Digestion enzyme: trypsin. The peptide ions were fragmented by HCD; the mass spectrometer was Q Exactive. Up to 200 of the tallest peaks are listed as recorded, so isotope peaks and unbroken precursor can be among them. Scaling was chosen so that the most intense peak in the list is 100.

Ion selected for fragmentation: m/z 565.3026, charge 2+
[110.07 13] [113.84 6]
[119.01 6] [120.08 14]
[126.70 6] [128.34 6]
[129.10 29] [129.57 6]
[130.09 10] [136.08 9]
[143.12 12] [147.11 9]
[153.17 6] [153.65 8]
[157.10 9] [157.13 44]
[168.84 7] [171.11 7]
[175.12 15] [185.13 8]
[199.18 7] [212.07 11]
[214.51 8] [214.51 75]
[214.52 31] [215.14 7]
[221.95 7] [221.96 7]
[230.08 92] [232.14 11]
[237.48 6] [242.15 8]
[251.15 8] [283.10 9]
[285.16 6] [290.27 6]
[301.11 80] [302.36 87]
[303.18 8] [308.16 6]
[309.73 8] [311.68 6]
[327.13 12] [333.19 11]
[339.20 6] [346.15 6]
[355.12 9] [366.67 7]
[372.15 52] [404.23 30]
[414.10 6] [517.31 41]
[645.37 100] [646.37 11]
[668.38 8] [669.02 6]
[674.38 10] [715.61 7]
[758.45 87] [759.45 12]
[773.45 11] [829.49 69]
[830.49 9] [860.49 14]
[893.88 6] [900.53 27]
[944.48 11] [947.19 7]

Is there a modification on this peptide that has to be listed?
No reportable modification.

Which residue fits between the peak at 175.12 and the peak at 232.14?
Measured gap 57.02 versus residue mass 57.02: a match to glycine (G).

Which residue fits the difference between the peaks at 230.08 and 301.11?
The peaks are 71.03 apart, matching alanine (A) with residue mass 71.04.

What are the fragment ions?
| m/z | ion |
|---|---|
| 175.12 | y1 +R |
| 232.14 | y2 +G |
| 333.19 | y3 +T |
| 404.23 | y4 +A |
| 517.31 | y5 +I |
| 645.37 | y6 +Q |
| 758.45 | y7 +I |
| 829.49 | y8 +A |
| 900.53 | y9 +A |
| 230.08 | b2 +DN |
| 301.11 | b3 +A |
| 372.15 | b4 +A |
| 212.07 | b2-H2O |
| 283.10 | b3-H2O |
| 355.12 | b4-NH3 |
| 157.13 | internal AI-CO |
| 185.13 | internal AI |
| 242.15 | internal IQ |
| 646.37 | y6 isotope |
| 759.45 | y7 isotope |
| 830.49 | y8 isotope |

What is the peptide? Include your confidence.
DNAAIQIATGR
Posterior probability: 99%
Could also be: none

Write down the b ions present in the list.
b2, b3 and b4.

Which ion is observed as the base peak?
m/z 645.37 represents y6, namely the last 6 residues (QIATGR), charge 1+.